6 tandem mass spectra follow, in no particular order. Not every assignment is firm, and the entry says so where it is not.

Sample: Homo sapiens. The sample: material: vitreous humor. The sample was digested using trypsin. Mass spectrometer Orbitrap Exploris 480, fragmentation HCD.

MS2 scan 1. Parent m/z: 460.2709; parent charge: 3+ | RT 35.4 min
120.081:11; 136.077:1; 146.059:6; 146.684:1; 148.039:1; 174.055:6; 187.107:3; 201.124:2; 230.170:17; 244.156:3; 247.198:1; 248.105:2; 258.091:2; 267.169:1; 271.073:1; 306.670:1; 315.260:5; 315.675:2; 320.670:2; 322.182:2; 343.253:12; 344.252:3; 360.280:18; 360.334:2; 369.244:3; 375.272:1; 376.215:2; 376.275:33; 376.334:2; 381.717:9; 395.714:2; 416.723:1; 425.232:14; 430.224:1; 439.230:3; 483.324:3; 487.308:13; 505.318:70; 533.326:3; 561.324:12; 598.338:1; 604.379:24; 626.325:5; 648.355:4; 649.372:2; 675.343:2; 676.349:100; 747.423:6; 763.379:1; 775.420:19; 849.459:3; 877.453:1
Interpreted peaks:
- cleaved tag, 230.170
- y2-H2O^2, 244.156
- a1, 315.260
- b1, 343.253
- y1, 376.275
- y2-H2O, 487.308
- y2, 505.318
- a2, 533.326
- b2, 561.324
- y3, 604.379
- a3, 648.355
- b3, 676.349
- a4, 747.423
- b4, 775.420
Suggested sequence: [TMT6plex]-IW[Dioxidation]DVVEK[TMT6plex] - 0.90
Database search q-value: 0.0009
Measured neutral mass: 1377.791 Da

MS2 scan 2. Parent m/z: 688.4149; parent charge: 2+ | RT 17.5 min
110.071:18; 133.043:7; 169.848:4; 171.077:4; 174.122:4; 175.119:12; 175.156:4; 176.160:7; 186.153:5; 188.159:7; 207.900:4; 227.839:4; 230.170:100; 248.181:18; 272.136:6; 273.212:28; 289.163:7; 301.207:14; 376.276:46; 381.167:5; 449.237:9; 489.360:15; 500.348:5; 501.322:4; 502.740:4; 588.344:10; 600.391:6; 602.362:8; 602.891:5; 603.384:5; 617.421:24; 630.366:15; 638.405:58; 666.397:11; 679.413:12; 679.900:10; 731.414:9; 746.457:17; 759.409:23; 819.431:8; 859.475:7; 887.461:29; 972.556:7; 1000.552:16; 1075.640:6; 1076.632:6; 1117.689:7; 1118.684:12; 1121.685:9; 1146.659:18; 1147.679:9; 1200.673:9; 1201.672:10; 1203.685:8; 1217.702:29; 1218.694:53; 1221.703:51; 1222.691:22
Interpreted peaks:
- cleaved tag, 230.170
- a1, 273.212
- b1, 301.207
- y1, 376.276
- y2, 489.360
- y3-NH3, 600.391
- y3, 617.421
- b3, 630.366
- p-H2O^2, 679.413
- p-NH3^2, 679.900
- a4, 731.414
- y4, 746.457
- b4, 759.409
- a5, 859.475
- b5, 887.461
- a6, 972.556
- b6, 1000.552
Suggested sequence: [TMT6plex]-ATK[Succinyl]EQLK[TMT6plex] - 0.90
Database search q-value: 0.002
Protein: Albumin (ALB, P02768)
Measured neutral mass: 1374.815 Da

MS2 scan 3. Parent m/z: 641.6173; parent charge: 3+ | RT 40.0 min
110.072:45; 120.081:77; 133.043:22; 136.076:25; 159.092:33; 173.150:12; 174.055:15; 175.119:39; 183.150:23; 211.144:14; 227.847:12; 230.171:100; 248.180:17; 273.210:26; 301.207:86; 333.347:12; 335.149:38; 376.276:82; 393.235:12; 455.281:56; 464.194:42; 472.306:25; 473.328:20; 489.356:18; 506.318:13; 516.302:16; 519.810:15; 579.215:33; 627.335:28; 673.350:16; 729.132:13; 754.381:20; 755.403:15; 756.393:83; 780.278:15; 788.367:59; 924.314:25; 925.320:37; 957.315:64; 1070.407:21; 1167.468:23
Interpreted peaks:
- immonium C(cam), 133.043
- immonium W, 159.092
- y1, 175.119
- int PL-CO, 183.150
- int PL, 211.144
- cleaved tag, 230.171
- a1, 273.210
- b1, 301.207
- y2, 335.149
- b3, 455.281
- y3, 464.194
- y4, 579.215
- b5, 756.393
- y6, 957.315
- y7, 1070.407
- y8, 1167.468
Suggested sequence: [TMT6plex]-APGWDPLC[Carbamidomethyl]W[Dioxidation]DEC[Carbamidomethyl]R - 0.75; alternatively [TMT6plex]-APGW[Dioxidation]DPLC[Carbamidomethyl]WDEC[Carbamidomethyl]R - 0.15
Too few site-determining ions to place the modification firmly.
Protein: IgGFc-binding protein (FCGBP, Q9Y6R7)
Measured neutral mass: 1921.830 Da

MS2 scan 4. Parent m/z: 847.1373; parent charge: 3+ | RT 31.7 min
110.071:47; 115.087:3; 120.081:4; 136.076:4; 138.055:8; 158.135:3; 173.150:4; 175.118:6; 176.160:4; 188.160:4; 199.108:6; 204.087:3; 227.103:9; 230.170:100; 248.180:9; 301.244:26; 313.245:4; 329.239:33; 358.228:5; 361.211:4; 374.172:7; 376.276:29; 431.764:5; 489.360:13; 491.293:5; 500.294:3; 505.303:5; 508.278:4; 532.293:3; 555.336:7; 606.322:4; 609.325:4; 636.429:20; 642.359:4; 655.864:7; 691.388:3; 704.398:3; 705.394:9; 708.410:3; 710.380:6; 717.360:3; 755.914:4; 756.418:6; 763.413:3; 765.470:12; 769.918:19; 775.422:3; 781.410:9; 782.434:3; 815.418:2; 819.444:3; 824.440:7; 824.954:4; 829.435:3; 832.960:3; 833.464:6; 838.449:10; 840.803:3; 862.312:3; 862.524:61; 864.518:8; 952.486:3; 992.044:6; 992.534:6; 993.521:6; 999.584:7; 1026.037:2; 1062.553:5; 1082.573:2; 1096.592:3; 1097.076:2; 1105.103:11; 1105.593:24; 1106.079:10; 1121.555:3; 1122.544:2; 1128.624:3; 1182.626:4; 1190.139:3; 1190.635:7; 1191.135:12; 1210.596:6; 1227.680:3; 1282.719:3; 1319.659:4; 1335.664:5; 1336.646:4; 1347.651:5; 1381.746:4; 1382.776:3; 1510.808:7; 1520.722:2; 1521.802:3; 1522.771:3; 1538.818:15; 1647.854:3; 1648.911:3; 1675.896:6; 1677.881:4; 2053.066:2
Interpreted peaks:
- immonium H, 110.071
- immonium F, 120.081
- int PE-CO, 199.108
- int PE, 227.103
- cleaved tag, 230.170
- a1, 301.244
- b1, 329.239
- int PEF, 374.172
- y1, 376.276
- y5^2, 431.764
- y2, 489.360
- y6-H2O^2, 491.293
- y6^2, 500.294
- b8-NH3^2, 532.293
- b3, 555.336
- b9^2, 606.322
- y3, 636.429
- b10^2, 655.864
- b11^2, 705.394
- y4, 765.470
- b12^2, 769.918
- b13-H2O^2, 829.435
- b13^2, 838.449
- p-NH3^3, 840.803
- y5, 862.524
- y15^2, 992.044
- y6, 999.584
- y17-NH3^2, 1096.592
- y17^2, 1105.103
- y7, 1128.624
- y8, 1227.680
- b12-NH3, 1521.802
- b12, 1538.818
- b13, 1675.896
Suggested sequence: [TMT6plex]-VPEARPNSMVVEHPEFLK[TMT6plex] isolated at M+2 - 0.99
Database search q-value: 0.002
Protein: Gelsolin (GSN, P06396)
Measured neutral mass: 2538.390 Da (M+2 peak)

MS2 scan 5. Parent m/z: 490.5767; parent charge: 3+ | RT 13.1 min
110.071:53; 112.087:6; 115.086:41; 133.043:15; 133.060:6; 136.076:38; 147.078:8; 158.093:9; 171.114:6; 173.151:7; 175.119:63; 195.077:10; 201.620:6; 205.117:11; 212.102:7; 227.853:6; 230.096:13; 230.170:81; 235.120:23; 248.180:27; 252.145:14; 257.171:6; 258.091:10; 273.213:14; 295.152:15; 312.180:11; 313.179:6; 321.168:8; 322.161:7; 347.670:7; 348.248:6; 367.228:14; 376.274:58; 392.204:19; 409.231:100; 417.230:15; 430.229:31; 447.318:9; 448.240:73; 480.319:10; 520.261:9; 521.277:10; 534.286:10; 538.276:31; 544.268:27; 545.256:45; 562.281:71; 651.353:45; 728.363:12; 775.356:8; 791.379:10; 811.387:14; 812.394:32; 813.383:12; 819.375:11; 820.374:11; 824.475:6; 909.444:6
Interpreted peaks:
- immonium H, 110.071
- immonium R-NH3, 112.087
- immonium C(cam), 133.043
- y1-NH3, 158.093
- y1, 175.119
- y3^2, 205.117
- int NP, 212.102
- int PC[Carbamidomethyl]-CO, 230.096
- cleaved tag, 230.170
- int PH, 235.120
- int PC[Carbamidomethyl], 258.091
- y2-NH3, 295.152
- y2, 312.180
- y3-NH3, 392.204
- y3, 409.231
- b1, 448.240
- y4-H2O, 520.261
- a2, 534.286
- y4, 538.276
- b2-H2O, 544.268
- b2-NH3, 545.256
- b2, 562.281
- y5, 651.353
- y6, 811.387
- b4, 819.375
- b4 M+1, 820.374
Suggested sequence: [TMT6plex]-W[Dioxidation]NPC[Carbamidomethyl]LEPHR - 0.90
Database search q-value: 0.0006
Protein: Biotinidase (BTD, P43251)
Measured neutral mass: 1468.708 Da

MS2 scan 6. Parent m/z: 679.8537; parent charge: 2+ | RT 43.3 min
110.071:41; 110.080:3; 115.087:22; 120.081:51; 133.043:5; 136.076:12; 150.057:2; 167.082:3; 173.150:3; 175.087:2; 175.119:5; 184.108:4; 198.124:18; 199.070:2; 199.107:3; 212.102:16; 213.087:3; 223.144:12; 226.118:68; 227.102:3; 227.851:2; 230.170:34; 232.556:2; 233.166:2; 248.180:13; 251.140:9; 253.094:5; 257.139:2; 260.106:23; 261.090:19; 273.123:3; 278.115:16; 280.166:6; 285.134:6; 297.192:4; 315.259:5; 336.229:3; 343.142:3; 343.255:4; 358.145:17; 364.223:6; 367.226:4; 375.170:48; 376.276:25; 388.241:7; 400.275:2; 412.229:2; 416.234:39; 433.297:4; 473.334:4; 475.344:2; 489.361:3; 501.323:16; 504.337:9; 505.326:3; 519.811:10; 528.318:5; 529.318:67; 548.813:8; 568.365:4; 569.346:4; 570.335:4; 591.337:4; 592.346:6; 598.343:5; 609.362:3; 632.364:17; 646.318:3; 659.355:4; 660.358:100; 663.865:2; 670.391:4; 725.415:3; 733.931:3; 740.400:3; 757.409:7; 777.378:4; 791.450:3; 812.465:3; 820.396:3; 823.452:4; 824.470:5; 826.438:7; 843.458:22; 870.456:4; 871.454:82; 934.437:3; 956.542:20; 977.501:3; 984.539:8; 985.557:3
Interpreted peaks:
- y1, 150.057
- int PN-CO, 184.108
- int PQ-CO, 198.124
- int PN, 212.102
- int PQ, 226.118
- cleaved tag, 230.170
- y2-H2O, 260.106
- y2-NH3, 261.090
- y2, 278.115
- int MPN, 343.142
- y3-NH3, 358.145
- y3, 375.170
- a2, 388.241
- b2, 416.234
- a3, 501.323
- b3, 529.318
- a4, 632.364
- b4, 660.358
- b5, 757.409
- a6, 843.458
- b6, 871.454
- a7, 956.542
- b7, 984.539
Suggested sequence: [TMT6plex]-GEIMPNIPQM - 0.99
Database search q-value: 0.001
Protein: Maltose/maltodextrin-binding periplasmic protein (malE, P0AEX9)
Measured neutral mass: 1357.693 Da